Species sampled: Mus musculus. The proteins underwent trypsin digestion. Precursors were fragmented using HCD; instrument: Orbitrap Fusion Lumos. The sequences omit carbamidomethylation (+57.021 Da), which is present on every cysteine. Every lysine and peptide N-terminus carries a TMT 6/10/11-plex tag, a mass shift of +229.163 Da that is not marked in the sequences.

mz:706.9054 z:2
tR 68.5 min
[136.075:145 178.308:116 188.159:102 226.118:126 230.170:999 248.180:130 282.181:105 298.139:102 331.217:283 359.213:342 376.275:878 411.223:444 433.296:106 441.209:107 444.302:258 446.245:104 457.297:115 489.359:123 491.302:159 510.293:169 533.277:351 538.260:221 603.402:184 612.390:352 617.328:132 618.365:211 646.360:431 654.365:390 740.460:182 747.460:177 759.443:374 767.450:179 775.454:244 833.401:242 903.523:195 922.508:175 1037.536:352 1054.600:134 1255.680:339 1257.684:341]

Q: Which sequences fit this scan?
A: ESSLLYDK, confident

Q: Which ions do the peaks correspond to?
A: Y immonium at 136.075; intact tag at 230.170; a1 at 331.217; b1 at 359.213; y1 at 376.275; b2 at 446.245; y2 at 491.302; b3 at 533.277; a4 at 618.365; b4 at 646.360; y3 at 654.365; b5 at 759.443; y4 at 767.450; b6 at 922.508; b7 at 1037.536; y7 at 1054.600

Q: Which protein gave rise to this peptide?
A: Endoplasmic reticulum aminopeptidase 1 (Erap1, Q9EQH2), residues 318 to 325 (shared; other genes: 1).

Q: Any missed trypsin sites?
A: None were missed.